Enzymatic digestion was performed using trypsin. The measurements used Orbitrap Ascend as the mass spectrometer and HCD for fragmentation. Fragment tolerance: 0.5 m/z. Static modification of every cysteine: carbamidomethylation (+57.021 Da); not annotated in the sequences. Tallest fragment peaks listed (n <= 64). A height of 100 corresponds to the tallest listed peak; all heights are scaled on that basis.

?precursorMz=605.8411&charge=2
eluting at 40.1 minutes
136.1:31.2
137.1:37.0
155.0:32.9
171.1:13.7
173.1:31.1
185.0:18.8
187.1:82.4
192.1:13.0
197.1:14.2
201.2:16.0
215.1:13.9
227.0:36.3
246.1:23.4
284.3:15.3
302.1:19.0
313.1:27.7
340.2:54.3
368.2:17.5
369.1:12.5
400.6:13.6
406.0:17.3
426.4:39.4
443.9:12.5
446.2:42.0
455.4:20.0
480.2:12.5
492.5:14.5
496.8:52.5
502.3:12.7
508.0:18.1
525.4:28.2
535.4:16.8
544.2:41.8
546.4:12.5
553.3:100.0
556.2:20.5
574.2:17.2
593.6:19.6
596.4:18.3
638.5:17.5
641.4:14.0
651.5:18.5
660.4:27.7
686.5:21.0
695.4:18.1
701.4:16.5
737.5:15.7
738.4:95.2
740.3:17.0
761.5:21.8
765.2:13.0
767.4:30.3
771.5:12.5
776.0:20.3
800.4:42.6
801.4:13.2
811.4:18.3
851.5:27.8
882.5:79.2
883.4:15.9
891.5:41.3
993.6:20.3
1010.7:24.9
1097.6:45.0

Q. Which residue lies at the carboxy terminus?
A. K = lysine.

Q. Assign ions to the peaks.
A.
137.1,y1-H2O
155.0,y1
173.1,a2
201.2,b2
313.1,y3
426.4,y4
525.4,y5
556.2,b5-NH3
638.5,y6
686.5,b6
767.4,y7
882.5,y8
883.4,y8 isotope
993.6,y9-NH3
1010.7,y9
1097.6,y10

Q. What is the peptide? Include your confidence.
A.
1) LSQDEIVLGTK(+8.01): very strong

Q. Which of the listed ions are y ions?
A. y1, y3, y4, y5, y6, y7, y8, y9 and y10.

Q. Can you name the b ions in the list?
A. b2 and b6.

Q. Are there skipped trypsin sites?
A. No, none.